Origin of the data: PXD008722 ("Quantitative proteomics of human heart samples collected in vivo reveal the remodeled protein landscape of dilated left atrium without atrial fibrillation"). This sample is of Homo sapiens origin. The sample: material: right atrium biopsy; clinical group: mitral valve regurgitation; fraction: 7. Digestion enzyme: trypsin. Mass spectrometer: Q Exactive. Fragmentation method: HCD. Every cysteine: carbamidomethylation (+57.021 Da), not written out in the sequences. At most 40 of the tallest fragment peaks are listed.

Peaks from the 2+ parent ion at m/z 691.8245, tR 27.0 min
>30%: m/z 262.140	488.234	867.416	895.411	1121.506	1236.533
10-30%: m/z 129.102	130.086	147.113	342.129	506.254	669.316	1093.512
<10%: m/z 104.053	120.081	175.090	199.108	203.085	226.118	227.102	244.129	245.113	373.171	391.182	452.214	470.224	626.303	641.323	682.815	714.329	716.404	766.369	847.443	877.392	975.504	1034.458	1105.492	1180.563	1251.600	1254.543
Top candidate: MAFRYPEPEDK (prob. 0.99)
Chemical formula: C62H91N15O19S; Calculated monoisotopic mass: 1381.6336 Da; Mass error: +0.6 ppm; Explained intensity: 94%; Cleavages seen: 9 of 10; Source protein: NAD-dependent malic enzyme, mitochondrial (ME2, P23368); Location: 539-549; Protein's organism: Homo sapiens; Precursor neutral mass: 1381.634 Da
Interpreted peaks:
147.113	y1 +K
262.140	y2 +D
391.182	y3 +E
488.234	y4 +P
714.329	y6 +PE
877.392	y7 +Y
1180.563	y9 +FR
1251.600	y10 +A
626.303	y10^2
203.085	b2 +MA
506.254	b4 +FR
669.316	b5 +Y
766.369	b6 +P
895.411	b7 +E
1121.506	b9 +PE
1236.533	b10 +D
129.102	y1-H2O
130.086	y1-NH3
244.129	y2-H2O
245.113	y2-NH3
373.171	y3-H2O
470.224	y4-H2O
175.090	a2
641.323	a5
867.416	a7
1093.512	a9
682.815	parent-H2O^2
199.108	PE-CO internal
227.102	PE internal
342.129	PED internal
104.053	imm. M
120.081	imm. F